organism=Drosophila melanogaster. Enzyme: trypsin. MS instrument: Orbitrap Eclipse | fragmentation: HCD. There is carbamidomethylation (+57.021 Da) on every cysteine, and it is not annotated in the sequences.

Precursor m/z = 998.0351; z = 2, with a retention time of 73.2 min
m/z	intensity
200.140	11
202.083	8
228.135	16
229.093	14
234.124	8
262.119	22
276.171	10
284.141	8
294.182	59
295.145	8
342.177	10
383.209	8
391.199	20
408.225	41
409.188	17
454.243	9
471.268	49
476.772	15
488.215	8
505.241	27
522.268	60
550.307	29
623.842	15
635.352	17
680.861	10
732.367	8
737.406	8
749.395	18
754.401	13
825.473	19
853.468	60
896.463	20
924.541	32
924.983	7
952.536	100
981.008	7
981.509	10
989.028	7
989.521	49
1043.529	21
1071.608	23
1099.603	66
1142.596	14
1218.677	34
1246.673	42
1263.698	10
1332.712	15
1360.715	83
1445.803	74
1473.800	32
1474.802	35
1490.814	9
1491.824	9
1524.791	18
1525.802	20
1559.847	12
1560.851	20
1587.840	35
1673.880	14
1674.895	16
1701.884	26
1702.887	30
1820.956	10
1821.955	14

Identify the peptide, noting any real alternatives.
NSLRPWVVFFNINNFK (prob. 99%)

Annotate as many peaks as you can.
200.140 is internal NI-28, 202.083 is b2, 228.135 is internal NI, 229.093 is internal NN, 234.124 is internal FN-28, 262.119 is internal FN, 276.171 is y2-18, 284.141 is internal PW, 294.182 is y2, 295.145 is internal FF, 342.177 is internal NIN, 383.209 is internal PWV, 391.199 is y3-17, 408.225 is y3, 409.188 is internal FFN, 454.243 is b4-17, 471.268 is b4, 476.772 is b8^2, 505.241 is y4-17, 522.268 is y4, 550.307 is b9^2, 623.842 is b10^2, 635.352 is y5, 680.861 is b11^2, 732.367 is y6-17, 737.406 is b12^2, 749.395 is y6, 754.401 is b6, 825.473 is a7, 853.468 is b7, 896.463 is y7, 924.541 is a8, 924.983 is b15^2, 952.536 is b8, 989.028 is prec-18^2, 989.521 is prec-17^2, 1043.529 is y8, 1071.608 is a9, 1099.603 is b9, 1142.596 is y9, 1218.677 is a10, 1246.673 is b10, 1360.715 is b11, 1445.803 is a12, 1473.800 is b12, 1474.802 is b12 iso1, 1524.791 is y12, 1525.802 is y12 iso1, 1559.847 is a13, 1560.851 is a13 iso1, 1587.840 is b13, 1701.884 is b14, 1702.887 is b14 iso1

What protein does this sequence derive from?
PRA1 family protein (CG1418-RA, E6PBW4), residues 47 to 62; number of other genes with the same peptide: 2.

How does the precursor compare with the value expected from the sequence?
Calc. m/z 998.0336, error +1.5 ppm.